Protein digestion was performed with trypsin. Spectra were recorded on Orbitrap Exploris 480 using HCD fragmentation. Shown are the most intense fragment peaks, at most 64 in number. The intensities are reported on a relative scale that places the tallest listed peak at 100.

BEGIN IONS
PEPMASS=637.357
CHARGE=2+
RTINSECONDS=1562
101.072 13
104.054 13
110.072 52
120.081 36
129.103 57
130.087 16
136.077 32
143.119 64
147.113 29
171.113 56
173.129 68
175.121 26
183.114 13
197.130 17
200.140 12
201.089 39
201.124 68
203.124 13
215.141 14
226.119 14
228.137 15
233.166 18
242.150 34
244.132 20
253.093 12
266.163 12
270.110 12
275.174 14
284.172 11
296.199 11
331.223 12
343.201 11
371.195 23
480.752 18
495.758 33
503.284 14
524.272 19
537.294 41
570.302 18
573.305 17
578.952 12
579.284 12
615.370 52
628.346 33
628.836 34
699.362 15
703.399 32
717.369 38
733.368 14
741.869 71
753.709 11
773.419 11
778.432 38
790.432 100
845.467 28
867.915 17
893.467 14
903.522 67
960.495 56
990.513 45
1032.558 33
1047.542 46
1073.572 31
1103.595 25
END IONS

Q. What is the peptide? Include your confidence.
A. GLAELSSLEVQK
Assignment confidence: secure, 99%
Alternatives: n/a

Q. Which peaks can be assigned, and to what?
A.
790.432  y7
903.522  y8
143.119  a2
129.103  y1-H2O
171.113  b2
628.836  prec-NH3++
242.150  b3
1032.558  y9
628.346  prec-H2O++
703.399  y6
147.113  y1
1103.595  y10
371.195  b4
130.087  y1-NH3
275.174  y2
503.284  y4
101.072  imm. Q
343.201  y6-H2O++
773.419  y7-NH3